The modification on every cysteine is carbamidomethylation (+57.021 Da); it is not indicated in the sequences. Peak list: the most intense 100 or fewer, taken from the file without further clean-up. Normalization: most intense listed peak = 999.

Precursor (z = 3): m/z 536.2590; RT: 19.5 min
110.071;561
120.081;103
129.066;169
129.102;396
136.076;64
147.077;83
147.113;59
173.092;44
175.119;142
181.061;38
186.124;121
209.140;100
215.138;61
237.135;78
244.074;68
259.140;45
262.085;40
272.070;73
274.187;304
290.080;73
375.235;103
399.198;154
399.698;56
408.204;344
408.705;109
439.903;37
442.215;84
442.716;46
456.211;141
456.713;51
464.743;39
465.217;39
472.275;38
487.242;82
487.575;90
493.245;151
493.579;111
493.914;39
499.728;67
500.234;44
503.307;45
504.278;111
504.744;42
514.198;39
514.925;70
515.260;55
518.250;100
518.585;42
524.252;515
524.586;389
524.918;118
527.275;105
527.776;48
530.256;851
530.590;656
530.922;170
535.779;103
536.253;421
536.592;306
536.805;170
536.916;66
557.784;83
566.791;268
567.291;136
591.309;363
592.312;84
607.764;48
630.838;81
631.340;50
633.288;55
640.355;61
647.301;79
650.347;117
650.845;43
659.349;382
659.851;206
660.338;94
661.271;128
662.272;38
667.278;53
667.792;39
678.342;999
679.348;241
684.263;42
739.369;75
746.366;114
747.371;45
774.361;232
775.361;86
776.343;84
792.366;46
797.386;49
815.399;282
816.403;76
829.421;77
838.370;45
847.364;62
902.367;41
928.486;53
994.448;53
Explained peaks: 110.071 [imm. H], 120.081 [imm. F], 175.119 [y1], 186.124 [int. GK], 259.140 [y2-NH3], 262.085 [a2], 272.070 [b2-H2O], 290.080 [b2], 375.235 [y3], 399.198 [y7-H2O++], 399.698 [y7-H2O++ isotope], 408.204 [y7++], 408.705 [y7++ isotope], 439.903 [y12+++], 456.211 [b8-H2O++], 456.713 [b8-H2O++ isotope], 464.743 [y8++], 465.217 [b8++], 493.245 [y13+++], 493.579 [y13+++ isotope], 493.914 [y13+++ 2nd isotope], 499.728 [b9-H2O++], 500.234 [b9-H2O++ isotope], 504.278 [y4], 530.256 [parent-H2O+++], 530.590 [parent-H2O+++ isotope], 530.922 [parent-H2O+++ 2nd isotope], 557.784 [y10-H2O++], 566.791 [y10++], 567.291 [y10++ isotope], 591.309 [y5], 592.312 [y5 isotope], 607.764 [b11-H2O++], 630.838 [y11++], 631.340 [y11++ isotope], 650.347 [y12-H2O++], 650.845 [y12-H2O++ isotope], 659.349 [y12++], 659.851 [y12++ isotope], 661.271 [b6-H2O], 662.272 [b6-H2O isotope], 678.342 [y6], 679.348 [y6 isotope], 739.369 [y13++], 774.361 [b7-H2O], 775.361 [b7-H2O isotope], 792.366 [b7], 797.386 [y7-H2O], 815.399 [y7], 816.403 [y7 isotope], 928.486 [y8]
Putative IDs:
1. ECGKGFIHSSEVTR [high]
Modifications: only the fixed ones; Molecular formula: C67H107N21O23S; Bonds covered: 11 of 13; Precursor neutral mass: 1605.755 Da; Residues the ladder does not order: G5-F6, V12-T13

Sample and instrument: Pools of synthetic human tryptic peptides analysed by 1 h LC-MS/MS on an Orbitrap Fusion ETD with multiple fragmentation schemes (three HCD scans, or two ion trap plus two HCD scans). Experimental condition: run type: standard. Which fragmentation method? HCD. The peptides are synthetic standards.